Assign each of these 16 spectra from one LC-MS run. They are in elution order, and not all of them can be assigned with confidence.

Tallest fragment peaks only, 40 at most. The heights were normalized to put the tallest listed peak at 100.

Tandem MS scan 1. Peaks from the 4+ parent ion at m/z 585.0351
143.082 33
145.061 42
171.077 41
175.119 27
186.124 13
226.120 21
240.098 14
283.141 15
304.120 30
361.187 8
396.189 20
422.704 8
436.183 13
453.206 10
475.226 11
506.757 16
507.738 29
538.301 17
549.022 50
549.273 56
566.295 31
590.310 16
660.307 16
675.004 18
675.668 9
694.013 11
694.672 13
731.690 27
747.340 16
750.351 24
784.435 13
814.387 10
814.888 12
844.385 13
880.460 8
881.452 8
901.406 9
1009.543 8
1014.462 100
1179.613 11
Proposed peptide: GSP[Oxidation]GPQGIKGENGKP[Oxidation]GPSGQNGER
Match probability: 70%
Annotated peaks: 1014.462 y10+; 549.273 y22++++ isotope; 549.022 y22++++; 145.061 b2+; 171.077 internal P[Oxidation]G; 143.082 internal P[Oxidation]G-CO; 566.295 internal P[Oxidation]GPQGI; 507.738 y10++; 731.690 y22+++; 175.119 y1+; 750.351 y15++; 226.120 internal PQ; 396.189 internal P[Oxidation]GPQ; 675.004 y20+++; 660.307 y6+; 747.340 y7+; 283.141 internal GPQ; 240.098 b3-H2O+; 844.385 y8+; 186.124 internal KG; 814.888 y16++ isotope; 694.013 y21+++; 475.226 y4+; 814.387 y16++; 901.406 y9+; 361.187 y3+; 422.704 y8++

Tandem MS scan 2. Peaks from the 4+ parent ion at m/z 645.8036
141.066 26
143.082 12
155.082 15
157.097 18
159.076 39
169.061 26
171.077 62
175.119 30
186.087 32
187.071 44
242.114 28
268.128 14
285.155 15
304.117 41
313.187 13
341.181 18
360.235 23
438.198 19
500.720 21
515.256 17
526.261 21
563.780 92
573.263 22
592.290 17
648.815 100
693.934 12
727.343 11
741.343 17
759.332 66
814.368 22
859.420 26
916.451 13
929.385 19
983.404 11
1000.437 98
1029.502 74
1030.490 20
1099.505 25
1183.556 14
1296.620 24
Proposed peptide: GESGNKGEP[Oxidation]GAVGQP[Oxidation]GPP[Oxidation]GPSGEEGKR
Match probability: 70%
Annotated peaks: 648.815 y13++; 1000.437 b11+; 563.780 y11++; 1029.502 y10+; 759.332 b8+; 171.077 internal P[Oxidation]G; 187.071 b2+; 159.076 a2+; 186.087 internal GQ; 175.119 y1+; 242.114 internal QP[Oxidation]; 859.420 y8+; 169.061 b2-H2O+; 1099.505 b12+; 1296.620 y13+; 360.235 y3+; 573.263 b6+; 526.261 internal P[Oxidation]GAVGQ; 500.720 b11++; 438.198 internal P[Oxidation]GPP[Oxidation]G; 929.385 b10+; 157.097 internal VG; 341.181 internal P[Oxidation]GAV; 515.256 y10++; 592.290 y12++; 285.155 internal VGQ; 155.082 internal GP; 1183.556 y12+; 268.128 internal P[Oxidation]GP; 916.451 y9+; 143.082 internal P[Oxidation]G-CO; 983.404 b11-NH3+

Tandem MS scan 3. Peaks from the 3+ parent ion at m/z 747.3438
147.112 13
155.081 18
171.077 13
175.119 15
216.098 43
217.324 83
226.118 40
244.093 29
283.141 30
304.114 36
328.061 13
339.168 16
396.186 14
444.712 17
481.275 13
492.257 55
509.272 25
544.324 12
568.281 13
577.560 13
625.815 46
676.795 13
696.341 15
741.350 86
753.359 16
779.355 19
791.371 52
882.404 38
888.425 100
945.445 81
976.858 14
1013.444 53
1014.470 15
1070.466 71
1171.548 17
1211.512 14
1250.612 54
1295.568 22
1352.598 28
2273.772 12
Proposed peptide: RGP[Oxidation]P[Oxidation]GAQGEMGPQGPP[Oxidation]GEP[Oxidation]GFR
Match probability: 70%
Annotated peaks: 888.425 y8+; 741.350 parent-H2O+++; 945.445 y9+; 1070.466 b11+; 492.257 y4+; 1013.444 b10+; 791.371 y7+; 226.118 internal PQ; 882.404 b9+; 283.141 internal GPQ; 1352.598 b14+; 1295.568 b13+; 155.081 internal GP; 444.712 y8++; 753.359 b8+; 175.119 y1+; 696.341 b7+; 396.186 y7++; 676.795 b14++; 568.281 b6+; 171.077 internal GP[Oxidation]

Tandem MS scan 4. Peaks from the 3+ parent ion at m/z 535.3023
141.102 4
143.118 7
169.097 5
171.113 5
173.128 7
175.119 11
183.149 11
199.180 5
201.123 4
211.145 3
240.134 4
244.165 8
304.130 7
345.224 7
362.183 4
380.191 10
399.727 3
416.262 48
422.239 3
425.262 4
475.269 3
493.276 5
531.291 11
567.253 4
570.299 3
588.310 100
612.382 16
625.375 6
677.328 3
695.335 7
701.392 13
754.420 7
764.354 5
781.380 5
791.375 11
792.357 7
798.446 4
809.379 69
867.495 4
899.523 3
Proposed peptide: PAALQQQLESIHLR
Match probability: 90%
Annotated peaks: 175.119 y1+; 754.420 y6+; 625.375 y5+; 169.097 b2+; 867.495 y7+; 141.102 a2+; 425.262 y3+; 240.134 b3+

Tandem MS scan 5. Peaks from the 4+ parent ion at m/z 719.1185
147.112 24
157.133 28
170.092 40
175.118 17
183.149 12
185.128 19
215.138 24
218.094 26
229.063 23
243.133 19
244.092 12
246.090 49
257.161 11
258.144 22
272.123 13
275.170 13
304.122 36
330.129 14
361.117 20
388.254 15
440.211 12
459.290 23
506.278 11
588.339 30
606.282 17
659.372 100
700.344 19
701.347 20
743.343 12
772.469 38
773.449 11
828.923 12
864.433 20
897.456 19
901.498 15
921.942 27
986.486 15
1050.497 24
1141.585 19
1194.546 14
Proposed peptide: LAYGAGRDEVRPEEIADQELAEALQK selected as M+2
Match probability: 90%
Annotated peaks: 659.372 y6+; 588.339 y5+; 157.133 a2+; 921.942 b17++; 1050.497 b19++; 215.138 internal EI-CO; 147.112 y1+; 459.290 y4+; 258.144 y2-NH3+; 864.433 b16++; 185.128 b2+; 243.133 internal EI; 388.254 y3+; 901.498 y8+; 272.123 internal AEA; 275.170 y2+; 244.092 internal DQ; 828.923 b15++; 506.278 y9-H2O++; 257.161 y2-H2O+

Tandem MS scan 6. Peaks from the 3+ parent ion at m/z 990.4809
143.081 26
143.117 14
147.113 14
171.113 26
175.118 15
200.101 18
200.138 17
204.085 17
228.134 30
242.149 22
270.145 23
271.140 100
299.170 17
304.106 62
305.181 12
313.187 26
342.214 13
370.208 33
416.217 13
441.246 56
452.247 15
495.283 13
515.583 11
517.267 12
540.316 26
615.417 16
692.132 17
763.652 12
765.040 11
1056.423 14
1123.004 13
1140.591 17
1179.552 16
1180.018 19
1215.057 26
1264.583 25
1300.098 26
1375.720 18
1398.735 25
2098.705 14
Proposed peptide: AAQVAVANYNMGSNSDYYYRDITILR selected as M+1
Match probability: 90%
Annotated peaks: 271.140 b3+; 441.246 b5+; 370.208 b4+; 228.134 internal QV; 540.316 b6+; 171.113 internal VA; 1215.057 y20++; 143.081 b2+; 1300.098 y22++; 1264.583 y21++; 242.149 internal AVA; 1375.720 y10+; 200.101 internal AQ; 200.138 internal QV-CO; 299.170 internal AQV; 1179.552 y19++; 615.417 y5+; 175.118 y1+; 143.117 internal VA-CO; 342.214 a4+

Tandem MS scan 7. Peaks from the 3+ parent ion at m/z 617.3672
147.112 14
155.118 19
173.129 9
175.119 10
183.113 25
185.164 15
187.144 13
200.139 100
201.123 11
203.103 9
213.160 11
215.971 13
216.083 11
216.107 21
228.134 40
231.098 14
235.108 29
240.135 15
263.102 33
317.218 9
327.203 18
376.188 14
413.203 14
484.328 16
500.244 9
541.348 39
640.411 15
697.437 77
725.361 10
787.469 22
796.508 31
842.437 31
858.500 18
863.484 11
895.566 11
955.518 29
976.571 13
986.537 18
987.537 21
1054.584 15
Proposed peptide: LRDN[Deamidated]GVSVLVVGVGPVLR
Match probability: 90%
Annotated peaks: 697.437 y7+; 541.348 y5+; 842.437 b8+; 796.508 y8+; 955.518 b9+; 484.328 y4+; 1054.584 b10+; 640.411 y6+; 413.203 b8-NH3++; 895.566 y9+; 175.119 y1+; 725.361 b7-H2O+; 500.244 b4+

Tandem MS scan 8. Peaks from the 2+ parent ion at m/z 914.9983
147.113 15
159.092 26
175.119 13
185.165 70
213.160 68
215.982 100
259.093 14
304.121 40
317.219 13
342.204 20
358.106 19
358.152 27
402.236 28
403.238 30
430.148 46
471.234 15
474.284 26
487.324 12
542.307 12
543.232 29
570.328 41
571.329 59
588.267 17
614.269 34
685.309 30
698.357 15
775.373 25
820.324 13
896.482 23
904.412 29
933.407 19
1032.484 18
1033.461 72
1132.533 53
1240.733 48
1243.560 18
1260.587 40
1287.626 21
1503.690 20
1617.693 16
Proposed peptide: LVEMDPQSGTGLIGLGIK selected as M+1
Match probability: 85%
Annotated peaks: 185.165 a2+; 213.160 b2+; 1240.733 y13+; 342.204 b3+; 588.267 b5+; 147.113 y1+; 317.219 y3+; 487.324 y5+

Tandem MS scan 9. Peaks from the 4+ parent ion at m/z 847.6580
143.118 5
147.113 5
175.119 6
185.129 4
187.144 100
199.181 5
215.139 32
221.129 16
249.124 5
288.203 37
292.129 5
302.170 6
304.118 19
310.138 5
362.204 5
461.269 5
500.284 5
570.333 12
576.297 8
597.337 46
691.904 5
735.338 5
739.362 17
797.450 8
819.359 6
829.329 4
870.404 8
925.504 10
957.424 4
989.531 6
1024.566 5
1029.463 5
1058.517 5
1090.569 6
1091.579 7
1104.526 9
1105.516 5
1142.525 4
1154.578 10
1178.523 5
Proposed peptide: TFPNHYSIVTGLYEESHGIVANSMYDVNTK selected as M+1
Match probability: 90%
Annotated peaks: 739.362 y6+; 221.129 a2+; 870.404 y7+; 576.297 y5+; 1105.516 y20-NH3++; 362.204 y3+; 249.124 b2+; 147.113 y1+; 461.269 y4+; 957.424 y8+; 1142.525 y10+

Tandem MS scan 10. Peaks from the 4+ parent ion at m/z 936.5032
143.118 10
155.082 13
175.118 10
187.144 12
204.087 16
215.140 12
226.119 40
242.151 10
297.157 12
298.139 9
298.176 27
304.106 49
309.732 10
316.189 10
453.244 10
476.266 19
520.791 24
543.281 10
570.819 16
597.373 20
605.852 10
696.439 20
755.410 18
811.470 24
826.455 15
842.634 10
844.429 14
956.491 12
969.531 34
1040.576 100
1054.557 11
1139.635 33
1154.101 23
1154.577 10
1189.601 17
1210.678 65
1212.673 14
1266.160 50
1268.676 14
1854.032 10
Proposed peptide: RVEVIVDTGAVAPGAPQVQVEEVELTVEAGHTATLR selected as M+2
Match probability: 90%
Annotated peaks: 1040.576 b10+; 1210.678 b12+; 1266.160 y24++; 226.119 internal PQ; 969.531 b9+; 1139.635 b11+; 520.791 b10++; 811.470 b7+; 597.373 b5+; 696.439 b6+; 476.266 b9-H2O++; 755.410 y7+; 826.455 y8+; 1268.676 y12+; 844.429 y24+++; 155.082 internal PG; 187.144 internal LT-CO; 215.140 internal LT; 297.157 internal APQ; 1054.557 y10+; 605.852 b12++; 453.244 internal PQVQ; 175.118 y1+; 242.151 internal AVA

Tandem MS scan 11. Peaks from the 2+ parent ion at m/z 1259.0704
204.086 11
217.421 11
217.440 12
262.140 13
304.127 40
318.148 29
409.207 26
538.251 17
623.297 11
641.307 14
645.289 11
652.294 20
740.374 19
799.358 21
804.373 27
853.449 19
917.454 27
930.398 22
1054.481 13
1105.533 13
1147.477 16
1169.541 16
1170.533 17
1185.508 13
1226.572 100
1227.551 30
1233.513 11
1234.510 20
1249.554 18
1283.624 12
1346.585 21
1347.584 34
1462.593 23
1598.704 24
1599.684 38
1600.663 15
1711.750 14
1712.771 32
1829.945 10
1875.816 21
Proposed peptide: AVM[Oxidation]VSHYIHDLSSEMFNEFDK selected as M+2
Match probability: 99%
Annotated peaks: 1347.584 y11+ isotope; 318.148 b3+; 804.373 b7+; 917.454 b8+; 409.207 y3+; 930.398 y7+; 1346.585 y11+; 799.358 y6+; 652.294 y5+; 1234.510 y10+ isotope; 740.374 b7-CH4SO+; 1249.554 parent-NH3++; 538.251 y4+; 1169.541 b10+; 1711.750 y14+; 641.307 b6+; 262.140 y2+; 623.297 b6-H2O+; 1233.513 y10+

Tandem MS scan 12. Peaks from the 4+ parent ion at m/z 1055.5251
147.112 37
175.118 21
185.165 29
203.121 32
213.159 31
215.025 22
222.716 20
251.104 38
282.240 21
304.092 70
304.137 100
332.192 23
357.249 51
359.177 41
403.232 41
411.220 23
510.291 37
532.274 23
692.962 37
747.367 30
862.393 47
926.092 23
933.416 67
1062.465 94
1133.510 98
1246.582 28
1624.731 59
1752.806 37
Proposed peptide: LVESVIQTAVDRLGSTEETATDVQTQAQLAEADSQEAGQK selected as M+2
Match probability: 90%
Annotated peaks: 1133.510 y11+; 1062.465 y10+; 933.416 y9+; 862.393 y8+; 403.232 y4+; 147.112 y1+; 510.291 b5-H2O+; 213.159 b2+; 747.367 y7+; 185.165 a2+; 1246.582 y12+; 332.192 y3+; 411.220 b4-H2O+; 532.274 y5+

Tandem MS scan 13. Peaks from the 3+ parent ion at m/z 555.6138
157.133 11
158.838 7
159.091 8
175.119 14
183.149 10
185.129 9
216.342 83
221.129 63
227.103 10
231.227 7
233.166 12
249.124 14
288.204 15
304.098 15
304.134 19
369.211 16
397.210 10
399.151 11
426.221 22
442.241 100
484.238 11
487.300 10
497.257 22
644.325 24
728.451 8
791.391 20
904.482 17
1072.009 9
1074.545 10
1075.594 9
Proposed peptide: TFDPEGILFFAGGHR selected as M+1
Match probability: 99%
Annotated peaks: 221.129 a2+; 644.325 y6+; 497.257 y5+; 426.221 y4+; 791.391 y7+; 904.482 y8+; 175.119 y1+; 249.124 b2+; 399.151 internal DPEG; 397.210 internal PEGI

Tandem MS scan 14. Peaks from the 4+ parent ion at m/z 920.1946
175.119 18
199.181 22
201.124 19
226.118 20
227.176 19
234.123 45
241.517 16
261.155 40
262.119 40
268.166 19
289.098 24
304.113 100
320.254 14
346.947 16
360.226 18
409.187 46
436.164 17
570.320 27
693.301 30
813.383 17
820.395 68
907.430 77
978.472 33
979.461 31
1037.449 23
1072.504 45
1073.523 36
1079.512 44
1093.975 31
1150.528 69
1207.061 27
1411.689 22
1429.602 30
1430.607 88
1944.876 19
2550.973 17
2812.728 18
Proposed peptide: C[Carbamidomethyl]QFGLAQ[Deamidated]EC[Carbamidomethyl]LHHAQDYGGLLLLATASGNASMVNK selected as M+2
Match probability: 40%
Other contenders: C[Carbamidomethyl]QFGLAQEC[Carbamidomethyl]LHHAQ[Deamidated]DYGGLLLLATASGNASMVNK selected as M+2, 40%; C[Carbamidomethyl]QFGLAQEC[Carbamidomethyl]LHHAQDYGGLLLLATASGNASMVNK selected as M+3, 10%
Annotated peaks, taking the likeliest candidate: 907.430 y9+; 1150.528 b20++; 820.395 y8+; 1079.512 y11+; 261.155 y2+; 978.472 y10+; 1093.975 b19++; 1207.061 b21++; 289.098 b2+; 1037.449 b18++; 360.226 y3+; 436.164 b3+

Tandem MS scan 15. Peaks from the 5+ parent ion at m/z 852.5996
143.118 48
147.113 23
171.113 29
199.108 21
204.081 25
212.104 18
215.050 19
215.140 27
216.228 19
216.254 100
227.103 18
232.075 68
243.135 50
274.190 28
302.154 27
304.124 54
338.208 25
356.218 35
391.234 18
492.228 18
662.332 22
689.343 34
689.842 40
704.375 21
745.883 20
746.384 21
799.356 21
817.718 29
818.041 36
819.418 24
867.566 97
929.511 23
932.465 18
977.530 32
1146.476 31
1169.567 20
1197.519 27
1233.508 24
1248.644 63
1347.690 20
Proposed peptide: AC[Carbamidomethyl]ADGGANHLYDVTEGERESFLPEFISGDFDSIRPEVR selected as M+3
Match probability: 55%
Annotated peaks: 232.075 b2+; 689.842 y12++ isotope; 689.343 y12++; 274.190 y2+; 204.081 a2+; 819.418 y14++; 746.384 y13++ isotope; 745.883 y13++; 932.465 y16++

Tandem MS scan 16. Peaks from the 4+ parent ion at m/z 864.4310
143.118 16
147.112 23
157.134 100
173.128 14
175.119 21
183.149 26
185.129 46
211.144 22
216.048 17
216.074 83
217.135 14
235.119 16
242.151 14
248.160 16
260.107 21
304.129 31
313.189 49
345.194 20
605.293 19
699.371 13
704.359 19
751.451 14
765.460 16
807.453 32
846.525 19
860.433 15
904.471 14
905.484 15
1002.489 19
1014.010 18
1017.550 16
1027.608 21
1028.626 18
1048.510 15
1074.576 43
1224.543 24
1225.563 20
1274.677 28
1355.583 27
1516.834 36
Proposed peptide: ALQAEEMEQANHEITFSLHSLGLSLVNNETK selected as M+1
Match probability: 90%
Annotated peaks: 157.134 a2+; 313.189 b3+; 185.129 b2+; 1074.576 y10+; 1274.677 y12+; 147.112 y1+; 704.359 y6+; 605.293 y5+; 1017.550 y9+; 248.160 y2+; 904.471 y8+

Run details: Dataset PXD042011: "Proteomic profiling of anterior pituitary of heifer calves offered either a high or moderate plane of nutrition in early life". In terms of species, the sample is from Bos taurus. The sample: material: anterior pituitary; time: 21 weeks of age. Proteolytic enzyme: trypsin. The spectra come from Q Exactive HF, and fragmentation was by HCD.